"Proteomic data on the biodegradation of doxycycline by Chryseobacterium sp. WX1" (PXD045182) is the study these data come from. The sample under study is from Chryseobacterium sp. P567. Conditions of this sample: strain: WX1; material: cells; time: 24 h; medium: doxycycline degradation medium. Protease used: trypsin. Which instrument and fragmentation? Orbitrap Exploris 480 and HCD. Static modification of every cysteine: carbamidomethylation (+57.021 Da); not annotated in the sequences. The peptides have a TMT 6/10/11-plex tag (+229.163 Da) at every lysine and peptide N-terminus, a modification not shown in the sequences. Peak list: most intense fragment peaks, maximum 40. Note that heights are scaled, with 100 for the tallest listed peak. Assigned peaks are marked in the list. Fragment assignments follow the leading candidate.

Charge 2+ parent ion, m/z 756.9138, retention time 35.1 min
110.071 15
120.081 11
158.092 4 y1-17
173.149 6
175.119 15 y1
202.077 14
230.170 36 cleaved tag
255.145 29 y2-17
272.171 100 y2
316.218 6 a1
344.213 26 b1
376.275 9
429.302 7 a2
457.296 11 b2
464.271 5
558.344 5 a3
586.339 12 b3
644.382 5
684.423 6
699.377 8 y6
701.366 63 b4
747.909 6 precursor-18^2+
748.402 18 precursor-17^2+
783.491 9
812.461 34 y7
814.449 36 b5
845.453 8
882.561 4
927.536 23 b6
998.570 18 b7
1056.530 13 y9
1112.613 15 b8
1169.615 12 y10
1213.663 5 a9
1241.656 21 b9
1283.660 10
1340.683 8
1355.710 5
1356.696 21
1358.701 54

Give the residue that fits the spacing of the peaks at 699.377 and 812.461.
The spacing comes out at 113.084. That corresponds to leucine or isoleucine (L/I), residue mass 113.084.

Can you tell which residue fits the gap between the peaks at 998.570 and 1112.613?
Observed 114.043, residue mass 114.043, matched to asparagine (N).

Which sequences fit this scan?
* NLEDILANEPR (confidence 0.99)

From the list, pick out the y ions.
y1, y2, y6, y7, y9 and y10.

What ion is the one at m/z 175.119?
Peak m/z 175.119 -> y1: the last residue (R), charge 1+.